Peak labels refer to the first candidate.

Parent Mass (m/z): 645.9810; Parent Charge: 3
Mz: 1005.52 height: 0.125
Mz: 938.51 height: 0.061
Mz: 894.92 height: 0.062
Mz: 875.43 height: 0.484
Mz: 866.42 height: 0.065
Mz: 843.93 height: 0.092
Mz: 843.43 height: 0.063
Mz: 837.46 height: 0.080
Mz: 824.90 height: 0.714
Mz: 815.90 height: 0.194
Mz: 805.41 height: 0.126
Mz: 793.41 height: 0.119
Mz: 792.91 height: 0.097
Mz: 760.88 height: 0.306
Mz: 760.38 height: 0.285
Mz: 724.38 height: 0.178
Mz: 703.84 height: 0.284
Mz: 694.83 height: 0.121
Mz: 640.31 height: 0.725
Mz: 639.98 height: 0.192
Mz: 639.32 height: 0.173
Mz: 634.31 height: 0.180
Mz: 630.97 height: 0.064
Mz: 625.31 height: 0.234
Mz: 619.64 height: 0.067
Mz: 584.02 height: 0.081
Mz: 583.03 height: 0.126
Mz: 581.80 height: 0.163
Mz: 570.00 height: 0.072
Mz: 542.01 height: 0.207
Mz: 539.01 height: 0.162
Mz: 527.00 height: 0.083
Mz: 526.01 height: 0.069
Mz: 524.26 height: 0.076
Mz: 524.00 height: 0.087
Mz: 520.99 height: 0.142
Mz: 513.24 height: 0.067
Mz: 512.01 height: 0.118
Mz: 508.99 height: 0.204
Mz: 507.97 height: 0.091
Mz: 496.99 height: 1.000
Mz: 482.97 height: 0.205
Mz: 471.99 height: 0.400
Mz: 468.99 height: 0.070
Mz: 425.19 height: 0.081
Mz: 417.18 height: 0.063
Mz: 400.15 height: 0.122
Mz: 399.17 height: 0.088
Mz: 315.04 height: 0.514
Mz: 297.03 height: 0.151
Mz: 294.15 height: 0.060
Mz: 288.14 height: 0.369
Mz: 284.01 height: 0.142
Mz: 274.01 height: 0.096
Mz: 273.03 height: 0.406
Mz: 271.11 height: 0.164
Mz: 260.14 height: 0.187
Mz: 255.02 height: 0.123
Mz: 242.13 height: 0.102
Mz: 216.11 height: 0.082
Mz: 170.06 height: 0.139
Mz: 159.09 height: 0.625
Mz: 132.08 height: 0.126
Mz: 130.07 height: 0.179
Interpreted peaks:
mz,ion
294.15,y2
425.19,y3
524.26,y4
625.31,y5
724.38,y6
837.46,y7
938.51,y8
581.80,y10^2
639.32,y11^2
703.84,y12^2
760.38,y13^2
824.90,y14^2
875.43,y15^2
288.14,b2
417.18,b3
694.83,y12-H2O^2
815.90,y14-H2O^2
843.43,y15-CH4SO^2
866.42,y15-H2O^2
399.17,b3-H2O
260.14,a2
639.98,p-H2O^3
640.31,p-NH3^3
159.09,immonium W
760.88,y13^2+i
843.93,y15-CH4SO^2+i
First choice: WTEIEDSHTLVTVMM[+15.9949]K, fairly confident, 90%; alternatively WTEIEDSHTLVTVM[+15.9949]MK, doubtful, 10%
The doubt is over which residue is modified.
PTMs: oxidation on M15
Explained intensity: 48%
Observed mass: 1934.921 Da

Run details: The sample was taken from Homo sapiens. Proteins were digested with trypsin. Fragmentation by HCD.